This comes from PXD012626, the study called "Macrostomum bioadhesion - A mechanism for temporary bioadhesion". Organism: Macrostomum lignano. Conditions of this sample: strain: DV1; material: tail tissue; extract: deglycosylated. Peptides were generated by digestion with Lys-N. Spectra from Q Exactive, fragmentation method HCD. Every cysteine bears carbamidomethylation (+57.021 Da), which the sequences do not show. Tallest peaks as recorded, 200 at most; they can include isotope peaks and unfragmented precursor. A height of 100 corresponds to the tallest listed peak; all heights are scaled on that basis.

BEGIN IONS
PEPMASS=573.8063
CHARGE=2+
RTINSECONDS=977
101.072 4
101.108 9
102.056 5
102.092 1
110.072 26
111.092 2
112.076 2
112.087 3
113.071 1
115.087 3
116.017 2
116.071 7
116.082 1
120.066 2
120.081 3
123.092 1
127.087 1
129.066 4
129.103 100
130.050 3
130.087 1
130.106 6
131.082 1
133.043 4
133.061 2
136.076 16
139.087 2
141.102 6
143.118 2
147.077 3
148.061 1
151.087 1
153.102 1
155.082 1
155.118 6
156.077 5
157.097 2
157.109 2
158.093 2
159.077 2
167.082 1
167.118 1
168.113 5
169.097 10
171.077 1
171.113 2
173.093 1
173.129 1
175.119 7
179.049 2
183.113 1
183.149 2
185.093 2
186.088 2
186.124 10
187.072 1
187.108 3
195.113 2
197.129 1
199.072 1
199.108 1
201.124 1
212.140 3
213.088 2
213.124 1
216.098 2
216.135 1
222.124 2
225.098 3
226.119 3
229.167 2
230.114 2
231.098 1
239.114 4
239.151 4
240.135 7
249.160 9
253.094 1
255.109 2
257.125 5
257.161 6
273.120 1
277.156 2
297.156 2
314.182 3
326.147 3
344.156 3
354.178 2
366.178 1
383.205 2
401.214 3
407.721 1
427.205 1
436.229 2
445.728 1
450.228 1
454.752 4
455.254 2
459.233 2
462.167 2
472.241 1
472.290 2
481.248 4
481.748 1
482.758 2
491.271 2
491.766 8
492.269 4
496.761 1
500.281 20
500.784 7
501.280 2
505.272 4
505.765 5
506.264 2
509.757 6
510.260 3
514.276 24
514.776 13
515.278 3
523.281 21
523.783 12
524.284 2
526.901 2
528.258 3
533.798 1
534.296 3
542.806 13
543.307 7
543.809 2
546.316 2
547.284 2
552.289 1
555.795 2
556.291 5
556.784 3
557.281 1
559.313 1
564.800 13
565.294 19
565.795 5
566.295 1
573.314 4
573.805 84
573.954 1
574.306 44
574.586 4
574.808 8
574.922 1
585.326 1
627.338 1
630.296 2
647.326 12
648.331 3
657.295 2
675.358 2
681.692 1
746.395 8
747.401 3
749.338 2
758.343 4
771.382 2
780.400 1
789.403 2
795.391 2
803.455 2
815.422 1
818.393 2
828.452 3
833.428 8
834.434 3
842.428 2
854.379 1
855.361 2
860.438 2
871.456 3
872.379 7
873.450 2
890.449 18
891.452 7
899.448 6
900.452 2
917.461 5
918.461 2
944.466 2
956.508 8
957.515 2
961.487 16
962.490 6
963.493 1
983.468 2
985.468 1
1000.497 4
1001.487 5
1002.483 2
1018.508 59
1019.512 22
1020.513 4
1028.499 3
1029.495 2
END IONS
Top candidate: KGAGSVFRSHT 99%
Molecular formula: C49H79N17O15 | Monoisotopic mass: 1145.5942 Da | Intensity explained: 56% | Cleavages seen: 9 of 10 | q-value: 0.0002 | Neutral mass: 1145.598 Da | Stretches of unproven order: F7-R8
Peak identities: 101.072 -> internal GA-CO; 101.108 -> a(1); 102.056 -> y(1)-H2O; 110.072 -> immonium H; 112.087 -> immonium R-NH3; 120.066 -> y(1); 120.081 -> immonium F; 129.066 -> internal GA; 168.113 -> b(2)-H2O; 169.097 -> b(2)-NH3; 186.088 -> internal GAG; 186.124 -> b(2); 187.108 -> internal SV; 216.098 -> internal AGS; 225.098 -> internal SH; 229.167 -> a(3); 239.114 -> y(2)-H2O; 239.151 -> b(3)-H2O; 240.135 -> b(3)-NH3; 257.125 -> y(2); 257.161 -> b(3); 273.120 -> internal GAGS; 297.156 -> b(4)-NH3; 314.182 -> b(4); 326.147 -> y(3)-H2O; 344.156 -> y(3); 383.205 -> b(5)-H2O; 401.214 -> b(5); 445.728 -> y(8)(2+); 472.241 -> y(9)-H2O(2+); 472.290 -> a(6); 481.248 -> y(9)(2+); 481.748 -> y(9)(2+) iso1; 500.281 -> b(6); 501.280 -> b(6) iso1; 505.272 -> b(10)-H2O(2+); 505.765 -> b(10)-NH3(2+); 506.264 -> b(10)-NH3(2+) iso1; 509.757 -> y(10)(2+); 510.260 -> y(10)(2+) iso1; 514.276 -> b(10)(2+); 514.776 -> b(10)(2+) iso1; 515.278 -> b(10)(2+) iso2; 564.800 -> prec-H2O(2+); 565.294 -> prec-NH3(2+); 565.795 -> prec-NH3(2+) iso1; 566.295 -> prec-NH3(2+) iso2; 573.805 -> prec(2+); 574.306 -> prec(2+) iso1; 574.808 -> prec(2+) iso2; 630.296 -> y(5)-NH3; 647.326 -> y(5); 648.331 -> y(5) iso1; 746.395 -> y(6); 747.401 -> y(6) iso1; 803.455 -> b(8); 815.422 -> y(7)-H2O; 833.428 -> y(7); 834.434 -> y(7) iso1; 890.449 -> y(8); 891.452 -> y(8) iso1; 944.466 -> y(9)-NH3; 961.487 -> y(9); 962.490 -> y(9) iso1; 963.493 -> y(9) iso2; 1000.497 -> y(10)-H2O; 1001.487 -> y(10)-NH3; 1002.483 -> y(10)-NH3 iso1; 1018.508 -> y(10); 1019.512 -> y(10) iso1; 1020.513 -> y(10) iso2